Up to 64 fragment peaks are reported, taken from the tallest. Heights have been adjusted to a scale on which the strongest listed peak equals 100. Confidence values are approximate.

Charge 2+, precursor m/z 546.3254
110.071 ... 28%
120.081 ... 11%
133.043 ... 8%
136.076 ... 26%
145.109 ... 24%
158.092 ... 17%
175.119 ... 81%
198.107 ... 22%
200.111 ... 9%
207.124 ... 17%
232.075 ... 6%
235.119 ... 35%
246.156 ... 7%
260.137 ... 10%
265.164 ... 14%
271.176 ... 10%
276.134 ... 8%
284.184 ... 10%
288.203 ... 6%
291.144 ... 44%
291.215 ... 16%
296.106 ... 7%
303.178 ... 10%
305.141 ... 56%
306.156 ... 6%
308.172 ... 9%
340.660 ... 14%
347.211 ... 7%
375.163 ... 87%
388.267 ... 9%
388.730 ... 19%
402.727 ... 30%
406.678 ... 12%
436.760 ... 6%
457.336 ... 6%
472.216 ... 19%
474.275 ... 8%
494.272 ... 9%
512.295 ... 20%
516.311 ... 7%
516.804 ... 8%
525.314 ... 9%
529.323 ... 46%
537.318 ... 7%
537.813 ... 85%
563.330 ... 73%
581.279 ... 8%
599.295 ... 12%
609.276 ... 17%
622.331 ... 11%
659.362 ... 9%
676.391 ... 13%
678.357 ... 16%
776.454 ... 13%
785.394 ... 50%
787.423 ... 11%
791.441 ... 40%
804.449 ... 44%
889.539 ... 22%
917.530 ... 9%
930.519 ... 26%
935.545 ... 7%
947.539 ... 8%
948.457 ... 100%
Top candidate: [+144.1021]-RIDFQIR
Confidence: confident, 99%
Formula: C46[13C]3H82N15[15N]O12 | Calculated mass: 1090.6369 Da | Bonds covered: 6 of 6 | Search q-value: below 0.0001 | Measured neutral mass: 1090.636 Da | Residues the ladder does not order: none
Peak labels: 175.119 (y1) | 288.203 (y2) | 563.330 (y4) | 678.357 (y5) | 791.441 (y6) | 529.323 (b3) | 676.391 (b4) | 804.449 (b5) | 402.727 (b5++) | 917.530 (b6) | 158.092 (y1-NH3) | 271.176 (y2-NH3) | 512.295 (b3-NH3) | 659.362 (b4-NH3) | 787.423 (b5-NH3) | 776.454 (a5) | 889.539 (a6) | 537.318 (precursor-H2O++) | 537.813 (precursor-NH3++) | 120.081 (immonium F) | 145.109 (whole tag)

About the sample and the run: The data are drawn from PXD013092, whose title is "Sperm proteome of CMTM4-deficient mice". Organism of origin: Mus musculus. Sample details: material: sperm; itraq mix: Cmtm4 knockout and wild type. Digestion: trypsin. Spectra were acquired on Q Exactive.